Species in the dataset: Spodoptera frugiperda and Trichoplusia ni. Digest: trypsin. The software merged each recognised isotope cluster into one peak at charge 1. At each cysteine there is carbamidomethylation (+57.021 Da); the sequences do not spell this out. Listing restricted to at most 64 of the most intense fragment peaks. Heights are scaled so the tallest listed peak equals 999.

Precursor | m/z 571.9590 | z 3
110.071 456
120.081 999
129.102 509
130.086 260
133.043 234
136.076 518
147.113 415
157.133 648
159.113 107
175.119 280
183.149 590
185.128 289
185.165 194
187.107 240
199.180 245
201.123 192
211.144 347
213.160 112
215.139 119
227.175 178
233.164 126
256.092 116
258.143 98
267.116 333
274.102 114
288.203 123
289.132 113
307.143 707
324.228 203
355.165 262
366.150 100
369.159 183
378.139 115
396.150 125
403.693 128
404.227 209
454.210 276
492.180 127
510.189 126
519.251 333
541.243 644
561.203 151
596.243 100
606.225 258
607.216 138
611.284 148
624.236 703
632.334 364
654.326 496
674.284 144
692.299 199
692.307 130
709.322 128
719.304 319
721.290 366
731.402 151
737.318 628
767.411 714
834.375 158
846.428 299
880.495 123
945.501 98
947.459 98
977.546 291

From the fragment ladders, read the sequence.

The precursor ion at m/z 571.9590 carries charge 3+, so its neutral mass is 1712.855 Da.

y ladder (C-terminus first), start = water + proton (19.018):
y1 147.113: +128.095 = K
y2 307.143: +160.030 = C(+57.02)
y3 454.210: +147.067 = F
y4 541.243: +87.033 = S
y5 654.326: +113.083 = L/I
y6 767.411: +113.085 = L/I
y7 880.495: +113.084 = L/I
y8 977.546: +97.051 = P
Difference between MH+ and the last y ion: 736.32 = a stretch of undetermined residues

b series, reading in from the N-terminus, initial value a proton (1.007):
b? 396.150: +395.143 = a stretch of undetermined residues
b? 510.189: +114.039 = N
b? 624.236: +114.047 = N
b? 737.318: +113.082 = L/I
b? 834.375: +97.057 = P
b? 947.459: +113.084 = L/I

Partial sequence: <395.143>NNLPLLLSFCK. L is written for L/I.

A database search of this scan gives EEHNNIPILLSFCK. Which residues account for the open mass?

395.143: EEH, 395.144 by calculation
The peptide's calculated mass is 1712.856 Da.

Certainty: confident
Annotation: 110.07 is H immonium, 120.08 is F immonium, 129.10 is y(1)-H2O, 130.09 is y(1)-NH3, 133.04 is C(cam) immonium, 147.11 is y(1), 183.15 is internal-IP-CO, 199.18 is internal-IL-CO, 201.12 is internal-LS, 211.14 is internal-IP, 227.18 is internal-IL, 289.13 is y(2)-H2O, 307.14 is y(2), 324.23 is internal-IPI, 366.15 is internal-HNN, 378.14 is b(3)-H2O, 396.15 is b(3), 454.21 is y(3), 492.18 is b(4)-H2O, 510.19 is b(4), 541.24 is y(4), 596.24 is a(5), 606.23 is b(5)-H2O, 624.24 is b(5), 654.33 is y(5), 709.32 is a(6), 719.30 is b(6)-H2O, 737.32 is b(6), 767.41 is y(6), 834.38 is b(7), 880.50 is y(7), 947.46 is b(8), 977.55 is y(8)